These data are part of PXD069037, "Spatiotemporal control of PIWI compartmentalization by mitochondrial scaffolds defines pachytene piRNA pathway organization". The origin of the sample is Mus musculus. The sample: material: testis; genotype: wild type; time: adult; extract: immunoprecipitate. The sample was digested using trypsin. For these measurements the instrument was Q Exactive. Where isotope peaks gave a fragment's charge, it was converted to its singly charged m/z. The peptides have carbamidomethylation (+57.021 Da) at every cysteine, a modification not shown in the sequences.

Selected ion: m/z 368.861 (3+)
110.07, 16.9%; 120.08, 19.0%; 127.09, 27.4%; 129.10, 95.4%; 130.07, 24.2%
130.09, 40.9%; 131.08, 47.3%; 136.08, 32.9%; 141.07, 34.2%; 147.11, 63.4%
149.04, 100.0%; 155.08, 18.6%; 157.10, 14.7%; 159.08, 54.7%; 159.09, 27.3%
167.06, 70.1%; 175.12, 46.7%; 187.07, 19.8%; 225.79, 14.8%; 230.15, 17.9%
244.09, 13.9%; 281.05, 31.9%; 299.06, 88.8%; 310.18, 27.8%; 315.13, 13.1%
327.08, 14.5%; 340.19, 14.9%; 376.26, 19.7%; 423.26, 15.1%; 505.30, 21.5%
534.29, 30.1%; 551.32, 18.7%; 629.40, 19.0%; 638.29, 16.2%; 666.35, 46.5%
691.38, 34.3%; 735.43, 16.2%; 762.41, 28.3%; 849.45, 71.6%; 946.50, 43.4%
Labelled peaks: 129.10 -> y1-H2O, 130.09 -> y1-NH3, 131.08 -> a2, 141.07 -> b2-H2O, 147.11 -> y1, 159.08 -> b2, 159.09 -> W immonium, 376.26 -> y3, 505.30 -> y4, 691.38 -> y5, 762.41 -> y6, 849.45 -> y7, 946.50 -> y8
Peptide: TGPSAWETKK
Confidence in the match: 99%
Chemical formula: C49H77N13O16
Matched intensity: 42%